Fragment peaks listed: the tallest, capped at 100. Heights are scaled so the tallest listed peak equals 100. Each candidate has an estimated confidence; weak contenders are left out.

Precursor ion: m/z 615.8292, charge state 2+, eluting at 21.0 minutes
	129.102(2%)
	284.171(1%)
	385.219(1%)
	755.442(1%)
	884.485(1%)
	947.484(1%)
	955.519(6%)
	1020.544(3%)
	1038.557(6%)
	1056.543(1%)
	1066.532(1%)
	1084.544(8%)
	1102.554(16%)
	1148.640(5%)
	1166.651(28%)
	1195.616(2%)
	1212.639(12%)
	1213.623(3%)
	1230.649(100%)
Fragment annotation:
ion	m/z
y2 +HK	284.171
y3 +T	385.219
y6 +EKL	755.442
y7 +E	884.485
y8 +A	955.519
y9 +M(+15.99)	1102.554
b8	947.484
b9 +H	1084.544
y1-H2O	129.102
y9-CH4SO	1038.557
b9-CH4SO	1020.544
b9-H2O	1066.532
a9	1056.543
precursor	1230.649
Candidates:
1. KM(+15.99)AEEKLTHK (confidence 99%)
Mods: oxidation on M2 | Elemental formula: C52H91N15O17S | Calculated mass: 1229.6438 Da | Explained intensity: 75% | Bond coverage: 7 of 9 | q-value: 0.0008 | Source protein: Stathmin (STMN1, P16949) | Organism: Homo sapiens | Precursor neutral mass: 1229.644 Da | Residues the ladder does not order: E5-L7

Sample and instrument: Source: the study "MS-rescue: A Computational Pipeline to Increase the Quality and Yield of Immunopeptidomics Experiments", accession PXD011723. Source species: Homo sapiens. Recorded for this sample: strain: Jurkat; material: cells; health: T-cell acute lymphoblastic leukemia; treatment: lysis with sodium deoxycholate; dose: 0.25% (w/v); extract: HLA class I immunoprecipitation (W6/32); fraction: pooled even fractions. The samples were not digested with a protease. The measurements were made on Orbitrap Fusion Lumos.